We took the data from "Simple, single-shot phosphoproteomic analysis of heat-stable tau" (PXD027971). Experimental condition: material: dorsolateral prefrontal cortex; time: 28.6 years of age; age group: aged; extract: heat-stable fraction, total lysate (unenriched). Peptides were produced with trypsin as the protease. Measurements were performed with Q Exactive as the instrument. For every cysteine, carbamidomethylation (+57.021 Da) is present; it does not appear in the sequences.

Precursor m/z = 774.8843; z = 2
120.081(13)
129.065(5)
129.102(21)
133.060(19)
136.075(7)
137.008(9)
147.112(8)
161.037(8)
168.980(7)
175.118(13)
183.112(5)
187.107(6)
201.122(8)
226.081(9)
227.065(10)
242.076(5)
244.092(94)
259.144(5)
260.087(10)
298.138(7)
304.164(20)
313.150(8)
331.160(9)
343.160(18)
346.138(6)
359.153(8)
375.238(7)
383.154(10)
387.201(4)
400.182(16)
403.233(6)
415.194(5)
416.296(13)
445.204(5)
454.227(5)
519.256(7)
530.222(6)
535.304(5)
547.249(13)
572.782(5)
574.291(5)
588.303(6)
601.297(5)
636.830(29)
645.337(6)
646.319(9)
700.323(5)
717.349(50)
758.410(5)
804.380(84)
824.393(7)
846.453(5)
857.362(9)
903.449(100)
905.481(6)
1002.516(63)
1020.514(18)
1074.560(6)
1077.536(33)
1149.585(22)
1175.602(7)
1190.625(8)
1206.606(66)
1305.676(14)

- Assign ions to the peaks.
  120.081 → immonium F
175.118 → y1
187.107 → internal VS
226.081 → b2-H2O
227.065 → b2-NH3
244.092 → b2
304.164 → y2
343.160 → b3
383.154 → b4-NH3
400.182 → b4
403.233 → internal VGFV
519.256 → a5
530.222 → b5-NH3
547.249 → b5
646.319 → b6
700.323 → y7-NH3
717.349 → y7
804.380 → y8
903.449 → y9
1002.516 → y10
1149.585 → y11
1206.606 → y12
1305.676 → y13

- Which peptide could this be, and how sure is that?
  DQVGFVVSPATGSER
Estimated probability: 99%
Competing matches: n/a
Probably co-isolated: ADTGEGDFLAEGGGVR, 2+, precursor 775.86. Ions: y6 574.291, y8 758.410, y9 905.481, y10 1020.514